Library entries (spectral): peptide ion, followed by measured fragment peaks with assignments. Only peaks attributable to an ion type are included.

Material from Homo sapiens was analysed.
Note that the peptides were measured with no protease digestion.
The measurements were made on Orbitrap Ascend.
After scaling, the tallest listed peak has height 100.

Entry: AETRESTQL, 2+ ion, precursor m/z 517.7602
132.102 12 y1
173.092 34 a2
201.087 21 b2
242.150 20 y2-18
243.134 28 y2-17
458.236 8 b4
587.279 16 b5
646.316 7 a6
656.301 10 b6-18
674.311 35 b6
747.365 25 a7
757.349 63 b7-18
775.359 74 b7
817.406 19 y7-17
834.433 41 y7
875.422 16 a8
885.409 25 b8-18
903.418 100 b8
Probability correct: 99%

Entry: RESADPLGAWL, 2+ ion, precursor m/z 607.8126
132.102 2 y1
159.092 33 immonium W
258.124 2 int(AW)
315.147 1 int(GAW)
318.182 14 y2
385.198 1 b7^2
559.248 19 b5
598.807 2 precursor-18^2
656.299 5 b6
656.375 2 y6
741.391 2 a7
769.385 9 b7
826.405 23 b8
869.447 15 a9
897.444 100 b9
1083.518 12 b10
Probability correct: 99%

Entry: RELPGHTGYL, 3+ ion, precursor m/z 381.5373
110.071 30 immonium H
132.102 17 y1
136.076 34 immonium Y
240.132 14 b4-17^2
286.152 16 b2
371.240 7 a3
399.235 15 b3
525.315 4 a5
553.310 73 b5
662.374 56 a6
690.370 62 b6
763.425 7 a7
773.405 55 b7-18
791.416 40 b7
830.427 100 b8-18
848.436 95 b8
983.506 47 a9
1011.501 17 b9
Probability correct: 99%